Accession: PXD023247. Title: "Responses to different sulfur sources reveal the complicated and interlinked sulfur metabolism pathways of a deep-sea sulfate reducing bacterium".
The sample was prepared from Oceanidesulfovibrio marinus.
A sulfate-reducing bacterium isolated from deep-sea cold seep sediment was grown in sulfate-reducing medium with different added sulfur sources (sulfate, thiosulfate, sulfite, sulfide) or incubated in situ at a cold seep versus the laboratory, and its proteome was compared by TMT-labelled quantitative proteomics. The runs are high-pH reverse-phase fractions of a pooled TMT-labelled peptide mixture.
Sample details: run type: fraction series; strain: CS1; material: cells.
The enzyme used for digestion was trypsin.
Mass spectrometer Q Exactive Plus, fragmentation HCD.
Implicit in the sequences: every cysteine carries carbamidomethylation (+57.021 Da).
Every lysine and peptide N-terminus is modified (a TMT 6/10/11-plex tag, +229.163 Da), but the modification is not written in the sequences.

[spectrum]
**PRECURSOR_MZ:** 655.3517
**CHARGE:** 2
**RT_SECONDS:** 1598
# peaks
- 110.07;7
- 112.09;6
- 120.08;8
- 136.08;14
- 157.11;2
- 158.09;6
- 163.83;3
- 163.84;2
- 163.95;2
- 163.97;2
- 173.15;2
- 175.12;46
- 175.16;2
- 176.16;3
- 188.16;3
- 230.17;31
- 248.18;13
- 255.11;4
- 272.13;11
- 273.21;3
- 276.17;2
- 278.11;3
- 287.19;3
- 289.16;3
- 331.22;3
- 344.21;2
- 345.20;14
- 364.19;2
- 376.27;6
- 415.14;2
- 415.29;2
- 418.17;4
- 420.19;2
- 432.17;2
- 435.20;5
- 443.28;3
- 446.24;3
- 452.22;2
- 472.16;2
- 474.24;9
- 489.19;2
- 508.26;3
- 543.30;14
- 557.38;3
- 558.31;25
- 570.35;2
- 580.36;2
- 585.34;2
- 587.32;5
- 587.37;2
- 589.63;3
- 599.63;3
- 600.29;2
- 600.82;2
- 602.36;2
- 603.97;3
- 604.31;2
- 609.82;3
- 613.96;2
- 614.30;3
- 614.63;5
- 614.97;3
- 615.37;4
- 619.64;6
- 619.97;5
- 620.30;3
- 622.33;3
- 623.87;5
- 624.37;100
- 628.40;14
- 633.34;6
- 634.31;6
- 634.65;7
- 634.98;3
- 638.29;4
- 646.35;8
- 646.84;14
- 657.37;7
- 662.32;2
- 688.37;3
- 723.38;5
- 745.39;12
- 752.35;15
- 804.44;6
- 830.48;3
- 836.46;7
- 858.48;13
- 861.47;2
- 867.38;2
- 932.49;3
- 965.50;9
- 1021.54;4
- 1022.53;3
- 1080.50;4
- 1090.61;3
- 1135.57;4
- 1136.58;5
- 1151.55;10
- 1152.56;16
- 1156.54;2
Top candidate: DELTGIYNR
Assignment confidence: firm
Modifications: only the fixed ones
Error: +0.9 ppm
Backbone bonds with an ion: 8 of 8
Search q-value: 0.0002
Source protein: diguanylate cyclase (DQK91_11710, A0A6P1ZJF7)
Protein's organism: Oceanidesulfovibrio marinus
Observed mass: 1308.689 Da
Annotated peaks: {"175.12": "y1", "289.16": "y2", "452.22": "y3", "622.33": "y5", "723.38": "y6", "836.46": "y7", "965.50": "y8", "345.20": "b1", "474.24": "b2", "587.32": "b3", "688.37": "b4", "745.39": "b5", "858.48": "b6", "1021.54": "b7", "1135.57": "b8", "157.11": "y1-18", "158.09": "y1-17", "272.13": "y2-17", "435.20": "y3-17", "446.24": "a2", "830.48": "a6", "646.35": "p-18^2", "646.84": "p-17^2", "112.09": "R-17 immonium", "136.08": "Y immonium", "230.17": "intact tag", "1136.58": "b8 M+1"}
Probably co-isolated: GGVDVFGCNR, charge 2, m/z 655.33; its peaks: b2 344.21, b3 443.28, b4 558.31, b5 657.37, y6 752.35, b6 804.44, b7 861.47, y7 867.38